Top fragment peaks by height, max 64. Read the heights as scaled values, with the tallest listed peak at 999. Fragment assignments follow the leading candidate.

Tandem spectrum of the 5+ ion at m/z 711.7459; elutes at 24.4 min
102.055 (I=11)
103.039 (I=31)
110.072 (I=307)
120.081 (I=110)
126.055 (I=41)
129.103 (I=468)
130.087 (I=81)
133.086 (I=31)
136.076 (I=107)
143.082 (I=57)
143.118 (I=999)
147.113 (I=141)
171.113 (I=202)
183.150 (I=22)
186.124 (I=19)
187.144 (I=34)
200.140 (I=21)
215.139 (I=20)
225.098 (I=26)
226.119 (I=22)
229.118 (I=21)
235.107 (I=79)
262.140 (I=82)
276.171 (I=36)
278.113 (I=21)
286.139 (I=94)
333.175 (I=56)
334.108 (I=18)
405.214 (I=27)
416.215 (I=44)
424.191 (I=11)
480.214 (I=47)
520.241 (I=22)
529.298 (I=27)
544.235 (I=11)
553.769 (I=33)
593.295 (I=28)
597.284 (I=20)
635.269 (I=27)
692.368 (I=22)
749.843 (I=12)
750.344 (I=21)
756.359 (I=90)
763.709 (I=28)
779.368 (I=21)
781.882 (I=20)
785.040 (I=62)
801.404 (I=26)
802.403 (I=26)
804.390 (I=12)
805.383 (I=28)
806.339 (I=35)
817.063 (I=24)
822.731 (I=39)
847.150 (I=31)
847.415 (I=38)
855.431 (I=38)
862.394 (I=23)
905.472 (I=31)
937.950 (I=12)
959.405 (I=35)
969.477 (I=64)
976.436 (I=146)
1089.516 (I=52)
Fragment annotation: 147.113 (y1 +K), 262.140 (y2 +D), 333.175 (y3 +A), 756.359 (y12^2+), 785.040 (y19^3+), 822.731 (y20^3+ +L), 171.113 (b2 +GI), 286.139 (b3 +D), 805.383 (b7), 862.394 (b8 +G), 976.436 (b9 +N), 1089.516 (b10 +I), 129.103 (y1-H2O), 130.087 (y1-NH3), 959.405 (b9-NH3), 480.214 (b9-NH3^2+), 593.295 (b11-NH3^2+), 143.118 (a2), 229.118 (int. ID), 276.171 (int. FK), 278.113 (int. YN), 405.214 (int. FKE), 520.241 (int. DFKE), 102.055 (E immonium), 110.072 (H immonium), 120.081 (F immonium), 136.076 (Y immonium)
Top candidate: GIDFKEDGNILGHKLEYNYNSH(+57.02)NVYIMADK
Match probability: 15%
Competing matches: GIDFKEDGNILGHK(+57.02)LEYNYNSHNVYIMADK (10%); GIDFKEDGNILGH(+57.02)KLEYNYNSHNVYIMADK (5%); GIDFKEDGNILGHKLEYNYNSHNVYIM(+57.02)ADK (5%)

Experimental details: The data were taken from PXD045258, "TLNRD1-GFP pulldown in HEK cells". Species of origin: Homo sapiens. Experimental condition: strain: HEK293T; material: cell lysate; genotype: transient expression of GFP; treatment: GFP bait (control); medium: DMEM with 10% fetal bovine serum; extract: GFP-Trap pulldown. The peptides result from digestion with trypsin. Instrument and fragmentation method: Orbitrap Fusion Lumos, HCD.